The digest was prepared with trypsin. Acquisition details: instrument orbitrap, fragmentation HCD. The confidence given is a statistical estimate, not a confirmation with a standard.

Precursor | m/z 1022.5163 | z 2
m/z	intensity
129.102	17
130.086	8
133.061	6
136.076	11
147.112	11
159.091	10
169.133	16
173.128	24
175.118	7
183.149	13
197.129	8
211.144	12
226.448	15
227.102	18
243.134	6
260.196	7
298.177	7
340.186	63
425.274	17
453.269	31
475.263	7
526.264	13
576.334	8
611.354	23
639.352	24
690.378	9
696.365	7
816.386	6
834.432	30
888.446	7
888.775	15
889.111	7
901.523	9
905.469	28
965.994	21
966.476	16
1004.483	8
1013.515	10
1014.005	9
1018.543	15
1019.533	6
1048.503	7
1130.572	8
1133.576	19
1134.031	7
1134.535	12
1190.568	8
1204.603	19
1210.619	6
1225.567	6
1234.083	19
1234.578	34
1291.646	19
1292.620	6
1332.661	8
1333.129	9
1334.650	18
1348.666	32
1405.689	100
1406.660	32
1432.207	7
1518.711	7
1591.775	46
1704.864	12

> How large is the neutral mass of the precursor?
First m/z − 1.00728, then × 2: 2043.018 Da.

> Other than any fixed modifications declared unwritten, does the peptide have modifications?
The answer is no.

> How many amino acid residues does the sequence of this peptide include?
The peptide is 20 residues long.

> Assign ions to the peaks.
y(1)+ 147.112
y(2)+ 260.196
y(5)+ 576.334
y(6)+ 690.378
y(8)+ 834.432
y(9)+ 905.469
y(10)+ 1018.543
y(11)+ 1133.576
y(12)+ 1204.603
y(13)+ 1291.646
y(14)+ 1348.666
y(15)+ 1405.689
y(16)+ 1591.775
y(17)+ 1704.864
b(2)+ 211.144
b(3)+ 340.186
b(4)+ 453.269
b(5)+ 639.352
b(6)+ 696.365
b(12)+ 1210.619
y(1)-H2O+ 129.102
y(1)-NH3+ 130.086
y(9)-NH3+ 888.446
a(2)+ 183.149
a(4)+ 425.274
a(5)+ 611.354
prec-H2O++ 1013.515
prec-NH3++ 1014.005
int(PE) 227.102
int(EL) 243.134
int(PELW) 526.264
imm. W 159.091

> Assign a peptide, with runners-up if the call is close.
LPELWGGSADLAGSNNTTIK
Match probability: 99%
Close rivals: none close

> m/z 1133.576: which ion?
m/z 1133.576 represents y(11)+, namely the last 11 residues (DLAGSNNTTIK), charge 1+.